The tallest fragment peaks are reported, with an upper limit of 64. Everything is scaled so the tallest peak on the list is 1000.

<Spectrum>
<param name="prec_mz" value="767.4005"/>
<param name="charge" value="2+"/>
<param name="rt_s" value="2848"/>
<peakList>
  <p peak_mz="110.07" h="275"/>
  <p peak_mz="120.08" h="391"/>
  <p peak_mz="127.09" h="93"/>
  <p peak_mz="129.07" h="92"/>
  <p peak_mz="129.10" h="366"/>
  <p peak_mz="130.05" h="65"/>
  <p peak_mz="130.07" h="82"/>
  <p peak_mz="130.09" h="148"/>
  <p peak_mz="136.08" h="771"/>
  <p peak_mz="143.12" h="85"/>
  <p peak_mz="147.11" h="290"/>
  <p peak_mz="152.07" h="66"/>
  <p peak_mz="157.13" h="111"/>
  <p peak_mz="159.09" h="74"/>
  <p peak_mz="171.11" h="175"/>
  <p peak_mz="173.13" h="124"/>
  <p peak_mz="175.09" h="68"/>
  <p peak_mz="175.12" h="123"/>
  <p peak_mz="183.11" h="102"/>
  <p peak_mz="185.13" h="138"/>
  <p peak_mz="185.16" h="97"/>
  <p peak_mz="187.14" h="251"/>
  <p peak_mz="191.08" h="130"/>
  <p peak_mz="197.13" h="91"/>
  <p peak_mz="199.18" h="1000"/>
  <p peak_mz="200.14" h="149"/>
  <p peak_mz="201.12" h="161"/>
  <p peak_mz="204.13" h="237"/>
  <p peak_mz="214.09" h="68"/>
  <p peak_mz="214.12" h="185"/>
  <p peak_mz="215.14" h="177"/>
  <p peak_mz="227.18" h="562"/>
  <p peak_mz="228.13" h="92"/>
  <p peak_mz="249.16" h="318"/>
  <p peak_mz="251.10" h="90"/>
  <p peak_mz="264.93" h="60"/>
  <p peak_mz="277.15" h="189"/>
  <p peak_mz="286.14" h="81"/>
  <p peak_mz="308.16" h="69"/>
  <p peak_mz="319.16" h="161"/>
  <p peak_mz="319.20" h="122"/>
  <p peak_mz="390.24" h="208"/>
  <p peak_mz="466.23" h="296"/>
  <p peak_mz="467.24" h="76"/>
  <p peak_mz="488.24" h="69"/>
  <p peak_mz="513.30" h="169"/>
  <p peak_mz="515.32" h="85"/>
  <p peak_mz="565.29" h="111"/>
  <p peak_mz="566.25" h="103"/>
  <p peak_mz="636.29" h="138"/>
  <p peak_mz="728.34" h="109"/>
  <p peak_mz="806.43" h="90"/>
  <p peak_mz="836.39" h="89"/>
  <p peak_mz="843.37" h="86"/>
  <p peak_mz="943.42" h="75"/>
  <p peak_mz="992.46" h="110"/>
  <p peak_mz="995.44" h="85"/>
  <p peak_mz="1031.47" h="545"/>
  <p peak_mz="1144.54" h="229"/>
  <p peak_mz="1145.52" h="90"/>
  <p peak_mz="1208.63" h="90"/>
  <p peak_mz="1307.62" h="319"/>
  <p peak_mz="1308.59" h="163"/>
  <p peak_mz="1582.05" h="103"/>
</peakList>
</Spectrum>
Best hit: LIYLSTDYVFDGK
Reliability: 0.90
Other contenders: -
PTMs: none
Molecular formula: C73H108N14O22
Backbone bonds with an ion: 10 of 12
Protein's organism: Pseudoramibacter alactolyticus
Peak assignments: 120.08 [imm F]; 129.10 [y(1)-H2O]; 130.09 [y(1)-NH3]; 136.08 [imm Y]; 147.11 [y(1)]; 173.13 [int. LS-CO]; 183.11 [int. LS-H2O]; 199.18 [a(2)]; 201.12 [int. LS]; 204.13 [y(2)]; 227.18 [b(2)]; 249.16 [int. IY-CO]; 277.15 [int. IY]; 319.16 [y(3)]; 390.24 [b(3)]; 466.23 [y(4)]; 565.29 [y(5)]; 806.43 [b(7)]; 843.37 [y(7)]; 1031.47 [y(9)]; 1144.54 [y(10)]; 1307.62 [y(11)]

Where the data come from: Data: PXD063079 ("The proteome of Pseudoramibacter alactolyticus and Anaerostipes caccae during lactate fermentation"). Organisms in this study: Anaerostipes caccae and Pseudoramibacter alactolyticus. The peptides come from proteins digested with trypsin. The peptide ions were fragmented by HCD; the mass spectrometer was Q Exactive.